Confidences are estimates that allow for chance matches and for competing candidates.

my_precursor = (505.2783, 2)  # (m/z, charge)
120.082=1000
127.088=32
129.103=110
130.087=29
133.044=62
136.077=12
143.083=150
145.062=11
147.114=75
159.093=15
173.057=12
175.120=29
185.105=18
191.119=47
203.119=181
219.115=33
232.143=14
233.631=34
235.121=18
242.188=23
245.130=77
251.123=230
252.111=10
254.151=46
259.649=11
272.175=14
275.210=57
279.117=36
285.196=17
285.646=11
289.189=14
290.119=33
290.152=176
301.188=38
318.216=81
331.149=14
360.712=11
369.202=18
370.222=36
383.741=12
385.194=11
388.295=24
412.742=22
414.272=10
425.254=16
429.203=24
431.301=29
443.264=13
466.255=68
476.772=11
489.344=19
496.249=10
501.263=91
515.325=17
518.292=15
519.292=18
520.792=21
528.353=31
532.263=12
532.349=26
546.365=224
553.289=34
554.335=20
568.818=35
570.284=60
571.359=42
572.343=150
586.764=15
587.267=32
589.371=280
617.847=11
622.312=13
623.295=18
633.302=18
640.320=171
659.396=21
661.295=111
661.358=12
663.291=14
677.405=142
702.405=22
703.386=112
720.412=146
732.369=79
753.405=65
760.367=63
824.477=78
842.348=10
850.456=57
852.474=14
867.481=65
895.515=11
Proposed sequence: AAFMGTLK(carb)K, probable
Mods: carbamylation on K8
Chemical formula: C45H76N12O12S
Matched intensity: 55%
From protein: 60S ribosomal protein L3 (LOC113506956, A0A7E5WYP5)
Organism: Trichoplusia ni
Stretches of unproven order: none
What each peak is: 120.082 is F immonium | 129.103 is y1-H2O+ | 130.087 is y1-NH3+ | 143.083 is b2+ | 147.114 is y1+ | 191.119 is internal AF-CO | 219.115 is internal AF | 251.123 is internal FM-CO | 279.117 is internal FM | 285.196 is internal LK(carb) | 290.119 is internal MGT | 290.152 is b3+ | 301.188 is y2-NH3+ | 318.216 is y2+ | 360.712 is y6++ | 414.272 is y3-NH3+ | 431.301 is y3+ | 443.264 is internal GTLK(carb) | 515.325 is y4-NH3+ | 532.349 is y4+ | 571.359 is y5-H2O+ | 572.343 is y5-NH3+ | 589.371 is y5+ | 702.405 is y6-H2O+ | 703.386 is y6-NH3+ | 720.412 is y6+ | 850.456 is y7-NH3+ | 867.481 is y7+

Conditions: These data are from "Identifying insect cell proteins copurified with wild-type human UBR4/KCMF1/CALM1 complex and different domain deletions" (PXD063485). The sample comes from Trichoplusia ni. Recorded for this sample: strain: High Five cells; material: purified recombinant human UBR4/KCMF1/CALM1 complex with copurified insect proteins; extract: HisTrap affinity and size-exclusion purification. Enzyme: trypsin. These are HCD spectra acquired on Orbitrap Exploris 480.